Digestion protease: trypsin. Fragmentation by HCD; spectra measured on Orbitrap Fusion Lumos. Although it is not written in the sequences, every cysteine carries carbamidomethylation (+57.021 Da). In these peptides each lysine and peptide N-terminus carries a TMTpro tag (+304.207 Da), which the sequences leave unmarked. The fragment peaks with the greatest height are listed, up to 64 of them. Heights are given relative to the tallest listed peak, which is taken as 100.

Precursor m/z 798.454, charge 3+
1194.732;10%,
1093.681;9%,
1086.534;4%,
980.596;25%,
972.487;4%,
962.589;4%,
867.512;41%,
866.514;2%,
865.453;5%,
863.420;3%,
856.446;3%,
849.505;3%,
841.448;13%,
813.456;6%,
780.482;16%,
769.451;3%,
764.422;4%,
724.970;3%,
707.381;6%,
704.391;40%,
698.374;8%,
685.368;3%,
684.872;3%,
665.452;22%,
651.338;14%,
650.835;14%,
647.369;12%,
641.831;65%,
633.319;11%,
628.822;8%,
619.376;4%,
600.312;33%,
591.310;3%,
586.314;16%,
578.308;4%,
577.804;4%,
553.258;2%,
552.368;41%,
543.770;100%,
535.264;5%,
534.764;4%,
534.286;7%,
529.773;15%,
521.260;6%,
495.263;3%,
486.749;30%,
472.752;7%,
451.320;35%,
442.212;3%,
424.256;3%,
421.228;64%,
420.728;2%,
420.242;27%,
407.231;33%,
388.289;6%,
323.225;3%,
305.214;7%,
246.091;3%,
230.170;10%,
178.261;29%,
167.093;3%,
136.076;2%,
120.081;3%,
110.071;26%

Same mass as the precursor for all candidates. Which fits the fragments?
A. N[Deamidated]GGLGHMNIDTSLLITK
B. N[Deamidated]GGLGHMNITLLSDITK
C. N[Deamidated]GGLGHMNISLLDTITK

Best fit: B

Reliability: 0.99
Interpreted peaks: 451.320 = y1; 552.368 = y2; 665.452 = y3; 780.482 = y4; 867.512 = y5; 980.596 = y6; 1093.681 = y7; 1194.732 = y8; 420.242 = b1; 534.286 = b3; 647.369 = b4; 704.391 = b5; 841.448 = b6; 421.228 = b6 2+; 972.487 = b7; 486.749 = b7 2+; 1086.534 = b8; 543.770 = b8 2+; 600.312 = b9 2+; 650.835 = b10 2+; 707.381 = b11 2+; 849.505 = y5-H2O; 962.589 = y6-H2O; 534.764 = b8-H2O 2+; 591.310 = b9-H2O 2+; 641.831 = b10-H2O 2+; 698.374 = b11-H2O 2+; 619.376 = a4; 813.456 = a6; 246.091 = int. MN; 110.071 = Imm-H; 305.214 = cleaved tag; 651.338 = b10 2+ M+1